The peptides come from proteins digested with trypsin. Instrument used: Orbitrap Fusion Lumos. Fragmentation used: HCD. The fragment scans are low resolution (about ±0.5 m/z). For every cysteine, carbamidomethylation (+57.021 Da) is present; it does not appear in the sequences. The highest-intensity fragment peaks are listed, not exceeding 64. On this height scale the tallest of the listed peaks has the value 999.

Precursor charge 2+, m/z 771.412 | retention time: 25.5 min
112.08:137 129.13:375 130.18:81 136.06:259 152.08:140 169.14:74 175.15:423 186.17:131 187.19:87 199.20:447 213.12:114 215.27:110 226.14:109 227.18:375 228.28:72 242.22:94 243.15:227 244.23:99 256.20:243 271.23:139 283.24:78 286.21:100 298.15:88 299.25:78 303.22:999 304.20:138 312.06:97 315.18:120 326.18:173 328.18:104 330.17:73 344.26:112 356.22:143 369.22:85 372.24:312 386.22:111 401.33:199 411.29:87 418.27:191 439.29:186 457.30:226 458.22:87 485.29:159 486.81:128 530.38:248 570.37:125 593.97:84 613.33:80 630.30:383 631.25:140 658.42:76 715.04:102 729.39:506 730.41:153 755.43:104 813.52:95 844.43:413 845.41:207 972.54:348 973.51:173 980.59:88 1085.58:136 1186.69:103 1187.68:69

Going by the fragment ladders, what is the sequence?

The precursor appears at m/z 771.412 with charge 2+; its neutral mass is 1540.809 Da.

y ladder as read from the C-terminus, with water plus a proton (19.018) as the base:
y1 175.15: +156.13 = R
y2 303.22: +128.07 = K/Q
y3 418.27: +115.05 = D
y5 630.30: +212.03 = a mass that would fit D + P, or L/I + V
y6 729.39: +99.09 = V
y7 844.43: +115.04 = D
y8 972.54: +128.11 = K/Q
y9 1085.58: +113.04 = L/I
y10 1186.69: +101.11 = T
Remainder from the last y ion to MH+: 355.13 = a gap (residues unknown)

b ladder (N-terminus first), start = proton (1.007):
b2 227.18: +226.17 = a mass that would fit E + P, or L/I + L/I
b3 356.22: +129.04 = E
b4 457.30: +101.08 = T
b5 570.37: +113.07 = L/I
b7 813.52: +243.15 = a mass that would fit D + K/Q, or E + N, or G + W, or R + S

From these steps alone: [226.17 Da]ETL(K/Q)DV[212.03 Da]D(K/Q)R. L is written for L/I.

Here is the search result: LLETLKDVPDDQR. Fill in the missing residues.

226.17 = LL (calculated 226.168)
212.03 = PD (calculated 212.080)
Whole peptide: calculated 1540.810 Da, measured 1540.809.

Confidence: confident, 99%
Annotation:
| m/z | ion |
|---|---|
| 175.15 | y1 |
| 199.20 | a2 |
| 227.18 | b2 |
| 286.21 | y2-NH3 |
| 303.22 | y2 |
| 328.18 | a3 |
| 356.22 | b3 |
| 418.27 | y3 |
| 439.29 | b4-H2O |
| 457.30 | b4 |
| 458.22 | b4 isotope |
| 486.81 | y8++ |
| 570.37 | b5 |
| 593.97 | y10++ |
| 613.33 | y5-NH3 |
| 630.30 | y5 |
| 631.25 | y5 isotope |
| 658.42 | y11++ |
| 715.04 | y12++ |
| 729.39 | y6 |
| 730.41 | y6 isotope |
| 813.52 | b7 |
| 844.43 | y7 |
| 845.41 | y7 isotope |
| 972.54 | y8 |
| 973.51 | y8 isotope |
| 1085.58 | y9 |
| 1186.69 | y10 |
| 1187.68 | y10 isotope |